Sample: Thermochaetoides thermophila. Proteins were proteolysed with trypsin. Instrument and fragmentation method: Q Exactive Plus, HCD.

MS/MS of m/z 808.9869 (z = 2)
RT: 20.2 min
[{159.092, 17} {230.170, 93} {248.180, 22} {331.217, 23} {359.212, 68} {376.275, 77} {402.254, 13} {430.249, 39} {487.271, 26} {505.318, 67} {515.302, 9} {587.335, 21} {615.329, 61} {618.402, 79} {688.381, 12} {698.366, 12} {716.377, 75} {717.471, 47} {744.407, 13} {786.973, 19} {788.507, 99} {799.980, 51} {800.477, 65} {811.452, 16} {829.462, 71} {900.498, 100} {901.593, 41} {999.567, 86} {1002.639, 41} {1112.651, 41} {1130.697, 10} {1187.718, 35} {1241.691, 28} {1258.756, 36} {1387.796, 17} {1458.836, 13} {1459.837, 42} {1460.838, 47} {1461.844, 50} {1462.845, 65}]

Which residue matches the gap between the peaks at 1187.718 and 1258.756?
That is a gap of 71.038, so it matches alanine (A) (residue mass 71.037).

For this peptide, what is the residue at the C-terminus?
Lysine, K.

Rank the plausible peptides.
(+229.16)-EAGQTIAVIEK(+229.16) [99%]

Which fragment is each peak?
intact tag 230.17; a1 331.22; b1 359.21; y1 376.28; a2 402.25; b2 430.25; b3 487.27; y2 505.32; a4 587.34; b4 615.33; y3 618.40; a5 688.38; b5-H2O 698.37; b5 716.38; y4 717.47; y5 788.51; precursor-H2O^2+ 799.98; precursor-NH3^2+ 800.48; b6-H2O 811.45; b6 829.46; b7 900.50; y6 901.59; b8 999.57; y7 1002.64; b9 1112.65; y8 1130.70; y9 1187.72; b10 1241.69; y10 1258.76

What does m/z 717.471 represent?
The annotation at m/z 717.471 is y4, which stands for the last 4 residues (VIEK), charge 1+.

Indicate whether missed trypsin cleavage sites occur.
Missed sites: 0.

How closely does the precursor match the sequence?
The calculated m/z comes out at 808.9848, for an error of +2.6 ppm.

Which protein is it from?
Triosephosphate isomerase (CTHT_0025650, G0S613, Chaetomium thermophilum), residues 135 to 145.